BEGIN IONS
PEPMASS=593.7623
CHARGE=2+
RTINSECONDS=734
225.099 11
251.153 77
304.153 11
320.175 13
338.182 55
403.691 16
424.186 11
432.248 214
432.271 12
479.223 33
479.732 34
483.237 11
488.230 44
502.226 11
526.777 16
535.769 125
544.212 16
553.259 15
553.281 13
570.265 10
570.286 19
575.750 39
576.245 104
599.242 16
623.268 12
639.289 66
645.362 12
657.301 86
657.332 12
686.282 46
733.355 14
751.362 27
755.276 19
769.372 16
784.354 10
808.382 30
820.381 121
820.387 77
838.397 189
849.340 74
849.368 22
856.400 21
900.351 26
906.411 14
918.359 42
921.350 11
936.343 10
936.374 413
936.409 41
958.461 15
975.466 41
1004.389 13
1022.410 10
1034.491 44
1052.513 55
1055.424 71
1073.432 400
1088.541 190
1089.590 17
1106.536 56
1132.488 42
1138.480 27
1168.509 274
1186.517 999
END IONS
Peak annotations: 432.248 = y4; 599.242 = y5; 686.282 = y6; 849.340 = y7; 936.374 = y8; 1073.432 = y9; 251.153 = b2; 338.182 = b3; 755.276 = b6; 751.362 = y7-H3PO4; 838.397 = y8-H3PO4; 918.359 = y8-H2O; 975.466 = y9-H3PO4; 1055.424 = y9-H2O; 488.230 = y9-H3PO4^2; 320.175 = b3-H2O; 483.237 = b4-H2O; 570.265 = b5-H2O; 657.301 = b6-H3PO4; 921.350 = b8-H2O; 1022.410 = b9-H2O; 1186.517 = parent; 225.099 = HS internal
Ranked matches:
  LHSYSS[Phospho]PSTK [fairly high, 90%]
  LHSYS[Phospho]SPSTK [very low, 5%]
Mods: phosphorylation on S6
Theoretical neutral mass: 1185.5067 Da
Share of listed intensity explained: 63%
Cleavages seen: 6 of 9
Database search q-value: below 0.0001
Observed mass: 1185.510 Da
Order taken from the database: P7-K10

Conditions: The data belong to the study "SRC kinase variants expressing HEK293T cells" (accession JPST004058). Source organism: Homo sapiens. Sample details: strain: HEK293T; material: cell lysate; extract: TiO2 phosphopeptide enrichment. Proteolysis was carried out with trypsin.